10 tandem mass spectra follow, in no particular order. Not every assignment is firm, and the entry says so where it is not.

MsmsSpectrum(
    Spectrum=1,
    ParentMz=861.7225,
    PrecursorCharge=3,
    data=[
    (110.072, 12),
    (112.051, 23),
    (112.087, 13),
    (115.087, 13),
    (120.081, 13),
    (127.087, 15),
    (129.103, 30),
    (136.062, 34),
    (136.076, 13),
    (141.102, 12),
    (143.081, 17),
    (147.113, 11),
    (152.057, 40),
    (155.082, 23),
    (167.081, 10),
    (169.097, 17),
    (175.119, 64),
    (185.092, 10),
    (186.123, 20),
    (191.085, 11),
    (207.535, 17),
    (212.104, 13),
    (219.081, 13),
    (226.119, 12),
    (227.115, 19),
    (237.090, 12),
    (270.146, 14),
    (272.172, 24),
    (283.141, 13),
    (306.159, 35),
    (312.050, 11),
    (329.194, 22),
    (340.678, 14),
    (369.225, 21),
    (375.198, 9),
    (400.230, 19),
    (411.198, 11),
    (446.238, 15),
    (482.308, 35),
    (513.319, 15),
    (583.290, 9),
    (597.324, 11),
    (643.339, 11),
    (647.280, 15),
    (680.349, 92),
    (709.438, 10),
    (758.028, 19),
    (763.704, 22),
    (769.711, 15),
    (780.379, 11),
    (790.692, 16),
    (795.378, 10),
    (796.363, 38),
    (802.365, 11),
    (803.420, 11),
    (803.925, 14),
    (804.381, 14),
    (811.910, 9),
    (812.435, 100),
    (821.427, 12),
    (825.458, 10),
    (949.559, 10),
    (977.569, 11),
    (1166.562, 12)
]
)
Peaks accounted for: 175.119 (y1) | 375.198 (y3) | 446.238 (y4) | 583.290 (y5) | 680.349 (y6) | 340.678 (y6++) | 795.378 (y7) | 1166.562 (y11) | 780.379 (y16++) | 283.141 (y5-H2O++) | 270.146 (b3-H3PO4) | 212.104 (GPG internal) | 226.119 (AGP internal) | 306.159 (PHA internal) | 411.198 (PAANG internal) | 110.072 (imm(H)) | 112.087 (imm(R-NH3))
Leading candidate: S[Phospho]SLASNNAAAGPGPAANGSLDPHAAER
Certainty: long shot, 30%
Competing matches: SSLAS[Phospho]NNAAAGPGPAANGSLDPHAAER (long shot, 30%); SS[Phospho]LASNNAAAGPGPAANGSLDPHAAER (long shot, 25%)
These differ only in where the modification sits.

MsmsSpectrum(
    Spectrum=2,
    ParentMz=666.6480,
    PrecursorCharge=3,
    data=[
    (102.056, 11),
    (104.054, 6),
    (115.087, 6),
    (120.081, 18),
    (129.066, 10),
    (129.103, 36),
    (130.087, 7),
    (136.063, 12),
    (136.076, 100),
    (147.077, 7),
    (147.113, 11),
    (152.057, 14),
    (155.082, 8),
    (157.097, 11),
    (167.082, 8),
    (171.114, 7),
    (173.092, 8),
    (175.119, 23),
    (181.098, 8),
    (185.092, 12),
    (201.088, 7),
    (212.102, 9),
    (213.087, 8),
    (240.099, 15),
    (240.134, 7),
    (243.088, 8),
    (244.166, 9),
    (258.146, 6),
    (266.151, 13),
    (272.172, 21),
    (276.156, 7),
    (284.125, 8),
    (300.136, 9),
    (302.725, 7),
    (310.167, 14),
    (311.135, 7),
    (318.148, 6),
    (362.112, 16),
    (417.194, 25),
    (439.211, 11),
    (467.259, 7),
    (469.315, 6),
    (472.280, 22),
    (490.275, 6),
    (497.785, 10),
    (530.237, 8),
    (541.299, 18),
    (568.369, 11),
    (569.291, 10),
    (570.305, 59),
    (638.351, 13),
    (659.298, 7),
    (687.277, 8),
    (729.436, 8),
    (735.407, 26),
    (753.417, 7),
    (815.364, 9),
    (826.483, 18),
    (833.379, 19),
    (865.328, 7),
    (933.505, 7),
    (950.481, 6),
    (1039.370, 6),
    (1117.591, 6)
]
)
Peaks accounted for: 147.113 (y1) | 276.156 (y2) | 472.280 (y4) | 833.379 (y7) | 417.194 (y7++) | 318.148 (b3) | 129.103 (y1-H2O) | 130.087 (y1-NH3) | 258.146 (y2-H2O) | 541.299 (y5-H3PO4) | 311.135 (y5-H2O++) | 638.351 (y6-H3PO4) | 735.407 (y7-H3PO4) | 815.364 (y7-H2O) | 300.136 (b3-H2O) | 362.112 (PPS[Phospho] internal) | 687.277 (PPS[Phospho]PVE internal) | 102.056 (imm(E)) | 104.054 (imm(M)) | 136.076 (imm(Y))
Leading candidate: MSVVNDSGVYLPPS[Phospho]PVEK
Certainty: very likely, 90%
Competing matches: nothing close

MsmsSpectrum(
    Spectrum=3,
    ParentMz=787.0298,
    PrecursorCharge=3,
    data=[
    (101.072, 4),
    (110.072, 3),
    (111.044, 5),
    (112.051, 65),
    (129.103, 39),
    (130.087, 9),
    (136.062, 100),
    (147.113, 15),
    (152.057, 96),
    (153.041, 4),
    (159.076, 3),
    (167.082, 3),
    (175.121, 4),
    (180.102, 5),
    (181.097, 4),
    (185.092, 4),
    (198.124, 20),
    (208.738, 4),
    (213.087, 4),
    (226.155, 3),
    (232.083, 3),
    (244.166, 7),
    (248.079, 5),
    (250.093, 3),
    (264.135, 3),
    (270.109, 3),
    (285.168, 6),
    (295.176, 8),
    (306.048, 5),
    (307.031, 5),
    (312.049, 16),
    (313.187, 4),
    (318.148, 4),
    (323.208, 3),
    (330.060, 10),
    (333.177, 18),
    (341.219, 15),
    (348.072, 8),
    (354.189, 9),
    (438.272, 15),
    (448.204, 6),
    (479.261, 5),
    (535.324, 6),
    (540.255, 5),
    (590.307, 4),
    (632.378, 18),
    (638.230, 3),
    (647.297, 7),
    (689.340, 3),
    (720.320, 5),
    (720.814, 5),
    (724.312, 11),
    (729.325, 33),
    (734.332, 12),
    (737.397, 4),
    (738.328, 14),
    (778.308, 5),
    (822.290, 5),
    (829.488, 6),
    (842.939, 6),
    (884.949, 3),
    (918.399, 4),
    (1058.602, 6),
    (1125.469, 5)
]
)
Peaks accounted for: 147.113 (y1) | 244.166 (y2) | 341.219 (y3) | 438.272 (y4) | 535.324 (y5) | 632.378 (y6) | 1058.602 (y11) | 842.939 (y17++) | 129.103 (y1-H2O) | 130.087 (y1-NH3) | 226.155 (y2-H2O) | 323.208 (y3-H2O) | 829.488 (y8-H2O) | 198.124 (b2-H3PO4) | 295.176 (b3-H3PO4) | 101.072 (imm(Q))
Leading candidate: S[Phospho]KPTT[Phospho]PSNEQAGGPSKPPPPPK
Certainty: likely, 65%
Competing matches: S[Phospho]KPT[Phospho]TPSNEQAGGPSKPPPPPK (long shot, 20%); SKPT[Phospho]T[Phospho]PSNEQAGGPSKPPPPPK (long shot, 5%); something unlisted (long shot, 10%)
These differ only in where the modification sits.

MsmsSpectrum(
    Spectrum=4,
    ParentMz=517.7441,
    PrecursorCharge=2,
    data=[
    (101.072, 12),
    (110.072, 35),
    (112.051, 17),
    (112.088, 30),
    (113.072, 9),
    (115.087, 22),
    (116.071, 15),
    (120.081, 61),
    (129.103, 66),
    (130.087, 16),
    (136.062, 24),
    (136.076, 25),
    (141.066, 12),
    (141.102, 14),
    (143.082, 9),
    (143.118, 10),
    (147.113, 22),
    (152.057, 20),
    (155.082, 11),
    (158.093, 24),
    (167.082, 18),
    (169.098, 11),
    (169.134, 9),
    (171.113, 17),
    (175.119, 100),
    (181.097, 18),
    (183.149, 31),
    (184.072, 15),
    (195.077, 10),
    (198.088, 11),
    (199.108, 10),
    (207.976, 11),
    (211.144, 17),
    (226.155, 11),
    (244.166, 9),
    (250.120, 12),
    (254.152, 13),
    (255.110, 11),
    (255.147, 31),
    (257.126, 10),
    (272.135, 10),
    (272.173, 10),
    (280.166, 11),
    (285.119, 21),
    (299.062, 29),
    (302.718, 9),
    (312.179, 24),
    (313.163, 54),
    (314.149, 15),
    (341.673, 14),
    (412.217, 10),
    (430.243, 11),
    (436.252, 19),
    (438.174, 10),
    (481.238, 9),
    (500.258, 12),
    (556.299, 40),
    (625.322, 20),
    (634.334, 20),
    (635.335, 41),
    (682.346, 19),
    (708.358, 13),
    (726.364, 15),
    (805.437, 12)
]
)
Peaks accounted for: 175.119 (y1) | 312.179 (y2) | 556.299 (y4) | 211.144 (b2) | 158.093 (y1-NH3) | 313.163 (y5-H3PO4++) | 726.364 (y6-H3PO4) | 412.217 (y7-H3PO4++) | 625.322 (b6-H3PO4) | 183.149 (a2) | 110.072 (imm(H)) | 112.088 (imm(R-NH3)) | 120.081 (imm(F))
Leading candidate: LPTS[Phospho]PFHR
Certainty: near certain, 99%
Competing matches: nothing close

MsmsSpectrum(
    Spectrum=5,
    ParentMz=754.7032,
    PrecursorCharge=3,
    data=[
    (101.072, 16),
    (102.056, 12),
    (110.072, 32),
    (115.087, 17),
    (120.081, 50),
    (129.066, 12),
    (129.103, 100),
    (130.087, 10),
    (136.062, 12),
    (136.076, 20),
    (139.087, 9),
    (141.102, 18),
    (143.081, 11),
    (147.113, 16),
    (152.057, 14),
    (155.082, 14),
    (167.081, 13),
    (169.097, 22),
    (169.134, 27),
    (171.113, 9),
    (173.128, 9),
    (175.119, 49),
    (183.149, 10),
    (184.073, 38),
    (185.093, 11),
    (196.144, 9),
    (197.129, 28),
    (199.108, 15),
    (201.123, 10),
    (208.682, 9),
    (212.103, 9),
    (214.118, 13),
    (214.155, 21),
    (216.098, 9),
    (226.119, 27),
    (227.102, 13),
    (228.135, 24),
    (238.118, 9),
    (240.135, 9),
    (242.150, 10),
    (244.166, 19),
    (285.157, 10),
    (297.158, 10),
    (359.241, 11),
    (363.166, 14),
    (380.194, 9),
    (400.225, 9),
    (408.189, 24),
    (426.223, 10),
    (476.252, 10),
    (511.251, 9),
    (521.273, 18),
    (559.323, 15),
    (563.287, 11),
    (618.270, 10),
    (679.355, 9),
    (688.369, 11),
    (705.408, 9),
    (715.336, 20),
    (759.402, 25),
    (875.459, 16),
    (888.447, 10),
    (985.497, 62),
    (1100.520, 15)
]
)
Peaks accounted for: 175.119 (y1) | 359.241 (y3) | 559.323 (y5) | 688.369 (y6) | 759.402 (y7) | 888.447 (y8) | 985.497 (y9) | 1100.520 (y10) | 242.150 (b2) | 618.270 (b5-H2O) | 101.072 (a1) | 214.155 (a2) | 102.056 (imm(E))
Leading candidate: QIS[Phospho]NLIEGVKDPEAEAEAIR
Certainty: very likely, 90%
Competing matches: nothing close

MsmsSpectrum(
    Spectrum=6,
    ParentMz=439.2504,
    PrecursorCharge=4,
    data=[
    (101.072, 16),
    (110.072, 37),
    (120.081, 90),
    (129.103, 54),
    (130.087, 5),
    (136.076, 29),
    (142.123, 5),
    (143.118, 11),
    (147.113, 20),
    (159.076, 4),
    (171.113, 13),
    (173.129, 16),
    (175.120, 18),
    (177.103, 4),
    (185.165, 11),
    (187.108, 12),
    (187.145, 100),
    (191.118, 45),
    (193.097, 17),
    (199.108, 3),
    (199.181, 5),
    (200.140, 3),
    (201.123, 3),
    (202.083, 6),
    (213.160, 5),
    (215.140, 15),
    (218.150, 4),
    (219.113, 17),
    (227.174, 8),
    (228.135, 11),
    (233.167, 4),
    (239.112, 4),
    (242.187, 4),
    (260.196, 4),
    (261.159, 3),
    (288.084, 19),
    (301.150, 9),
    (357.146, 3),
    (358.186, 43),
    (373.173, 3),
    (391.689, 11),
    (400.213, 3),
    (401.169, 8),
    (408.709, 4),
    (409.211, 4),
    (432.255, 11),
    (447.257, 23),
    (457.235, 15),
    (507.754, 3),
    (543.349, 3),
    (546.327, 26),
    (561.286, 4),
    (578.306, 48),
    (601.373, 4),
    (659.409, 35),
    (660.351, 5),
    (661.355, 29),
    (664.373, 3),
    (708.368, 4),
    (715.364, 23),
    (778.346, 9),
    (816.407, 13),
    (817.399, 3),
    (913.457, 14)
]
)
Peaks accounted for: 175.120 (y1) | 578.306 (y5) | 715.364 (y6) | 358.186 (y6++) | 816.407 (y7) | 408.709 (y7++) | 913.457 (y8) | 457.235 (y8++) | 507.754 (y9++) | 242.187 (b2) | 561.286 (y5-NH3) | 101.072 (imm(Q)) | 110.072 (imm(H)) | 120.081 (imm(F))
Leading candidate: IKLNLSATPTHGAQFR
Certainty: very likely, 90%
Competing matches: nothing close

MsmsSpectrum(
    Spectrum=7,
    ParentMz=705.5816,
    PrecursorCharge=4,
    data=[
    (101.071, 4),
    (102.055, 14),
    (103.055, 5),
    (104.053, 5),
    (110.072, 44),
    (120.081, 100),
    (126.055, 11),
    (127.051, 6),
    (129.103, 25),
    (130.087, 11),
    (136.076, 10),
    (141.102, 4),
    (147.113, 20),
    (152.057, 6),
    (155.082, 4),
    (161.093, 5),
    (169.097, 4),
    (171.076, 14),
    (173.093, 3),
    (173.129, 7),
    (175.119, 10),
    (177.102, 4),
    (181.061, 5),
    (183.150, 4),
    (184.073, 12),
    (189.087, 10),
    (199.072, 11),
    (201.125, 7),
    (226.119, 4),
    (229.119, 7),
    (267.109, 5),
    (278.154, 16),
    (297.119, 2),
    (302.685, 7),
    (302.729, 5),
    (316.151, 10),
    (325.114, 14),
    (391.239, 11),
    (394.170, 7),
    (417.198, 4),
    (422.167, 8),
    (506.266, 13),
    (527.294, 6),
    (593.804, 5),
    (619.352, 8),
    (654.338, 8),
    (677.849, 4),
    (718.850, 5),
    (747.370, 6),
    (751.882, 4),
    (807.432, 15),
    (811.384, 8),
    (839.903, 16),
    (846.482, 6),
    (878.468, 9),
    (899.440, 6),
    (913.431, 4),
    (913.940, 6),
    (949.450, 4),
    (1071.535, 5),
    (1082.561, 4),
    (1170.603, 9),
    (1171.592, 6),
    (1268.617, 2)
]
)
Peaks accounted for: 147.113 (y1) | 278.154 (y2) | 391.239 (y3) | 506.266 (y4) | 619.352 (y5) | 807.432 (y7) | 878.468 (y8) | 1082.561 (y10) | 129.103 (y1-H2O) | 130.087 (y1-NH3) | 199.072 (b2-H2O) | 102.055 (a1) | 189.087 (a2) | 141.102 (PA-CO internal) | 155.082 (AT-H2O internal) | 169.097 (PA internal) | 173.093 (AT internal) | 173.129 (SI-CO internal) | 201.125 (SI internal) | 229.119 (ID internal) | 267.109 (HE internal) | 316.151 (SID internal) | 417.198 (TSID internal) | 101.071 (imm(Q)) | 104.053 (imm(M)) | 110.072 (imm(H)) | 120.081 (imm(F))
Leading candidate: ESGS[Phospho]PAPREPVVHEGQGFATSIDLMK
Certainty: likely, 65%
Competing matches: ES[Phospho]GSPAPREPVVHEGQGFATSIDLMK (long shot, 20%)
These differ only in where the modification sits.

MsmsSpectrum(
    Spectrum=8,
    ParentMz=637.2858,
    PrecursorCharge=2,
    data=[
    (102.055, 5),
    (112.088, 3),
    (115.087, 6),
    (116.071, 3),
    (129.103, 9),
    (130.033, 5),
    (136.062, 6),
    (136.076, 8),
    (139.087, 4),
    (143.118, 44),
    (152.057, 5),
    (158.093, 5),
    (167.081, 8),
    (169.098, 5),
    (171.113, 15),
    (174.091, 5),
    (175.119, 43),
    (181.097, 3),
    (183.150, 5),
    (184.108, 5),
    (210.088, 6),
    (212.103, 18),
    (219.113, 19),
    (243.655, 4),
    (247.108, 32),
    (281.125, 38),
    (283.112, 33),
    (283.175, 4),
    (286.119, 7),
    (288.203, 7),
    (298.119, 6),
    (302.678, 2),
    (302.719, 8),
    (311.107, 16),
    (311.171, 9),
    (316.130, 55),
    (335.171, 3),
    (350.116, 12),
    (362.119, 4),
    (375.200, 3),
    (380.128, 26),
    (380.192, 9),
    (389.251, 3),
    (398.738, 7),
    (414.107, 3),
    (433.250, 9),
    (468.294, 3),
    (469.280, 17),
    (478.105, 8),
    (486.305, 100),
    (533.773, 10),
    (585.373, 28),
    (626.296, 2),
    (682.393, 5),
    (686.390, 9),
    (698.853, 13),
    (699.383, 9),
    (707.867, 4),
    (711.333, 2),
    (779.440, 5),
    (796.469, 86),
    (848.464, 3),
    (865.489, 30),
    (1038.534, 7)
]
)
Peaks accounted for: 175.119 (y1) | 288.203 (y2) | 389.251 (y3) | 486.305 (y4) | 585.373 (y5) | 796.469 (y7) | 398.738 (y7++) | 311.107 (b2) | 478.105 (b3) | 158.093 (y1-NH3) | 468.294 (y4-H2O) | 469.280 (y4-NH3) | 682.393 (y6-NH3) | 779.440 (y7-NH3) | 865.489 (y8-H3PO4) | 433.250 (y8-H3PO4++) | 247.108 (b2-CH4SO) | 380.128 (b3-H3PO4) | 414.107 (b3-CH4SO) | 283.112 (a2) | 184.108 (PN-CO internal) | 212.103 (PN internal) | 311.171 (PNV internal) | 112.088 (imm(R-NH3)) | 136.076 (imm(Y))
Leading candidate: M[Oxidation]YS[Phospho]PNVPTLR
Certainty: near certain, 99%
Competing matches: nothing close

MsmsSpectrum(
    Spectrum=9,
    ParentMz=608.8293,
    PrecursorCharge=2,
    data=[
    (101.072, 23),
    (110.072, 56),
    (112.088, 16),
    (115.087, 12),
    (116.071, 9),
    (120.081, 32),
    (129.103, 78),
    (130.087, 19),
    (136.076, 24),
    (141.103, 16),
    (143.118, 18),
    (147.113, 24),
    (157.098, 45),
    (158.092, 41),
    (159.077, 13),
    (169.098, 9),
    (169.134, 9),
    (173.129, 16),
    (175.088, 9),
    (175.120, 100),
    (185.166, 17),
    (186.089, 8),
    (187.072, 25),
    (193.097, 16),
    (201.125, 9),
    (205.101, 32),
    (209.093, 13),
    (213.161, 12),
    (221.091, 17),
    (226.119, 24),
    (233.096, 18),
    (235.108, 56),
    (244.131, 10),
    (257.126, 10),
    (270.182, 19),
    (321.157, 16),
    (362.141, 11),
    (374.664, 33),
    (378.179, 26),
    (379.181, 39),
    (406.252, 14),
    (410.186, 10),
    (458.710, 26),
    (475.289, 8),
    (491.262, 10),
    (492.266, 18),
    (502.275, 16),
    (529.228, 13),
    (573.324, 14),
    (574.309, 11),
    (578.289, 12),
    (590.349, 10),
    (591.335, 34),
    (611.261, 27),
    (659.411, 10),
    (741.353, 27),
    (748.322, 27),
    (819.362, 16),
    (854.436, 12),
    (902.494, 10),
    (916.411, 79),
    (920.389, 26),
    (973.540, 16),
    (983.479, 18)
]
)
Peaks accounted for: 147.113 (y1) | 475.289 (y4) | 659.411 (y6) | 902.494 (y8) | 973.540 (y9) | 244.131 (b2) | 129.103 (y1-H2O) | 130.087 (y1-NH3) | 226.119 (b2-H2O) | 101.072 (imm(Q))
Leading candidate: DKADQALNTLK
Certainty: very likely, 90%
Competing matches: nothing close

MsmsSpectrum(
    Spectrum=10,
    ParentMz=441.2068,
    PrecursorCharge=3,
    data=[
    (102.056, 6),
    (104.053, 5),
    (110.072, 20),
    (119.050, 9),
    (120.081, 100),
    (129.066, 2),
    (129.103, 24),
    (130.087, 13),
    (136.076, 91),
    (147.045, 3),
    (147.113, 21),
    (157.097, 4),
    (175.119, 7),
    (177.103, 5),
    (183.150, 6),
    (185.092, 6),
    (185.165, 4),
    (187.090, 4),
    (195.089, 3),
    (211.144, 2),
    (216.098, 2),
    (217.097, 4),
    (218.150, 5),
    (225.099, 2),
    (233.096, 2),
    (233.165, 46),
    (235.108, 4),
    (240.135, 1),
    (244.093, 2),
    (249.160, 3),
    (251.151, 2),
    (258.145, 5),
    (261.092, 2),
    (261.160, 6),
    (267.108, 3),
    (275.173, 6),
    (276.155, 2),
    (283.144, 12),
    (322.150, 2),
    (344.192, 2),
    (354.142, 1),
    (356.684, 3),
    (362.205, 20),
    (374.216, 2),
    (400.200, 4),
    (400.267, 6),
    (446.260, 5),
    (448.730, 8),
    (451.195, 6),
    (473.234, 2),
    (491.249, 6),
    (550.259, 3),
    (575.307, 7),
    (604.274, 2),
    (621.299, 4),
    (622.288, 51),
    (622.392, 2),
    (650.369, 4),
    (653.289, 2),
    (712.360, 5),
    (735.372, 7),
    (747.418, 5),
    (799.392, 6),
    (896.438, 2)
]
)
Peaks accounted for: 147.113 (y1) | 276.155 (y2) | 446.260 (y4) | 575.307 (y5) | 712.360 (y6) | 356.684 (y6++) | 799.392 (y7) | 400.200 (y7++) | 896.438 (y8) | 448.730 (y8++) | 129.103 (y1-H2O) | 130.087 (y1-NH3) | 258.145 (y2-H2O) | 283.144 (a2) | 157.097 (PS-CO internal) | 185.092 (PS internal) | 225.099 (SH internal) | 267.108 (HE internal) | 322.150 (PSH internal) | 354.142 (SHE internal) | 451.195 (PSHE internal) | 550.259 (PSHEV internal) | 621.299 (PSHEVA internal) | 102.056 (imm(E)) | 110.072 (imm(H)) | 120.081 (imm(F)) | 136.076 (imm(Y))
Leading candidate: YFDPSHEVAEK
Certainty: near certain, 99%
Competing matches: nothing close

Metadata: The material is from Neurospora crassa. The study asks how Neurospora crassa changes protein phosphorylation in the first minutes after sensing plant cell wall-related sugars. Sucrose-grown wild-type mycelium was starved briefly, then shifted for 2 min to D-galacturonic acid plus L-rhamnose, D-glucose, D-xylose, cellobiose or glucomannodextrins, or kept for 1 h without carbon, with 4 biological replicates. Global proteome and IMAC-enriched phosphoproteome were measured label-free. Protease for the digest: trypsin. Data acquired on Q Exactive.